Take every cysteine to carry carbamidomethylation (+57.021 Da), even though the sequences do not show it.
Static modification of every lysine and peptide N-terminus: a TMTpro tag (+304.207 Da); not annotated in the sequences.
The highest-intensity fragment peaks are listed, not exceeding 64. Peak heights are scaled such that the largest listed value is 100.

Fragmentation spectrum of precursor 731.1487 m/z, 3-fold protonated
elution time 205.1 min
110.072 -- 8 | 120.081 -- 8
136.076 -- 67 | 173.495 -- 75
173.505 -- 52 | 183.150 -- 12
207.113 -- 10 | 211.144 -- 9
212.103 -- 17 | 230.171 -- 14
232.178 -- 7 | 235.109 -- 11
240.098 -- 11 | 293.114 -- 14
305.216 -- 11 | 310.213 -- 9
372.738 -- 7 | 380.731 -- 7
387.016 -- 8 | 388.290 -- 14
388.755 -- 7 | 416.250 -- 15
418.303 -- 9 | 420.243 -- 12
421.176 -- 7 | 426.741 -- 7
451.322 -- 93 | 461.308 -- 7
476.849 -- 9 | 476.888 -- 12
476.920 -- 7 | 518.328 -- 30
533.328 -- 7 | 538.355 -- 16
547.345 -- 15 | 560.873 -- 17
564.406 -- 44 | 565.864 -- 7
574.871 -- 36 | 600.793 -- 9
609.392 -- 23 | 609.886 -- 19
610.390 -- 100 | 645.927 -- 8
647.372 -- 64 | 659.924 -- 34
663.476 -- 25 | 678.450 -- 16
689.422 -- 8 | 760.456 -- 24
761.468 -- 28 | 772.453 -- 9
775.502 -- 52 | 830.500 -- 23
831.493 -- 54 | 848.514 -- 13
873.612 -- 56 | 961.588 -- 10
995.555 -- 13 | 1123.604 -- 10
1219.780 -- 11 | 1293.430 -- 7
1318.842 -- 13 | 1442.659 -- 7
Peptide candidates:
1. KNPSIAVPIVLK, probability 0.99
Modifications: only the fixed ones; Precursor mass error: -1.9 ppm; Protein match: Paired amphipathic helix protein Sin3a (Sin3a, Q60520); Taxon: Mus musculus; Order not shown by the fragments: K1-S4, P8-I9
Fragment annotation:
whole tag: 305.216
internal VPI: 310.213
y1: 451.322
b4++: 518.328
y2: 564.406
b5-H2O++: 565.864
b5++: 574.871
b6++: 610.390
b7++: 659.924
y3: 663.476
y5: 873.612
b6: 1219.780
b7: 1318.842

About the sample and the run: The sample comes from Mus musculus. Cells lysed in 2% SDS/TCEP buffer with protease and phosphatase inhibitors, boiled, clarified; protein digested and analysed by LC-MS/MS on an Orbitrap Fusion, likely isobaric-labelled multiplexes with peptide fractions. Digestion: trypsin. Spectra were recorded on Orbitrap Fusion using HCD fragmentation.